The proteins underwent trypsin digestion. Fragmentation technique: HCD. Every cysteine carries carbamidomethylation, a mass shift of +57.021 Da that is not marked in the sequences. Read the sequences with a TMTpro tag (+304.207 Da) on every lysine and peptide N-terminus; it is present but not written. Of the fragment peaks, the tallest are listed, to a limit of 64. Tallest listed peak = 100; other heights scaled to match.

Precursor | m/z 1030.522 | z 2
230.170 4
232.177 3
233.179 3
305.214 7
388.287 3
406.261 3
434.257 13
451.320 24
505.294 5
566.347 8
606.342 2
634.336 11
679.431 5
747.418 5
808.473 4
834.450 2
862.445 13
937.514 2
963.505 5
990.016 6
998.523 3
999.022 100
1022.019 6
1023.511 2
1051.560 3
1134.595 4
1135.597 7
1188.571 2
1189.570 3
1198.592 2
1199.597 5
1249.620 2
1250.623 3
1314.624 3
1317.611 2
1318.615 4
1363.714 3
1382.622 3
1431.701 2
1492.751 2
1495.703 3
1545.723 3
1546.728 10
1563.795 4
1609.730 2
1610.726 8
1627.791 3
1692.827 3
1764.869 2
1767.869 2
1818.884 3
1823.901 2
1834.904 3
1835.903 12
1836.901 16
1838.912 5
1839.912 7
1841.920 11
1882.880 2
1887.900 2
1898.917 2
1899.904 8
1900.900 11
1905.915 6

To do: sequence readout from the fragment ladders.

The precursor ion (m/z 1030.522, charge 2+) has a neutral mass of 2059.029 Da.

With water plus a proton (19.018) as the starting point, the y ladder from the C-terminus reads:
y1 451.320: +432.302 = K(+304.21)
y2 566.347: +115.027 = D
y3 679.431: +113.084 = L/I
y4 808.473: +129.042 = E
y5 937.514: +129.041 = E
y6 1051.560: +114.046 = N
y7 1198.592: +147.032 = M(+15.99)
From the last y ion up to MH+: 861.44 = a gap, left open

b ions in order from the N-terminus, measured from a proton (1.007):
b1 434.257: +433.250 = E with the terminal +304.21
b2 505.294: +71.037 = A
b3 634.336: +129.042 = E
b4 747.418: +113.082 = L/I
b5 862.445: +115.027 = D
b(n) 1609.730: +747.285 = a gap, left open
From the final b ion to the full peptide (MH+, water subtracted): 432.30 = K(+304.21)

Peptide matched to the spectrum: EAELDM[+15.9949]NEELDK, computed mass 2059.028 Da. Note that the steps do not separate L from I.

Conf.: very strong, 99%
Peak labels: 451.320 y1; 434.257 b1; 862.445 b5; 634.336 b3; 566.347 y2; 305.214 cleaved tag; 505.294 b2; 679.431 y3; 747.418 b4; 1134.595 y7-CH4SO; 808.473 y4; 998.523 parent-CH4SO^2; 1545.723 b11-CH4SO; 1051.560 y6; 1189.570 b8-CH4SO isotope; 406.261 a1; 834.450 a5; 1317.611 b9-CH4SO; 1188.571 b8-CH4SO; 1198.592 y7; 1609.730 b11; 937.514 y5; 606.342 a3; 1249.620 y8-CH4SO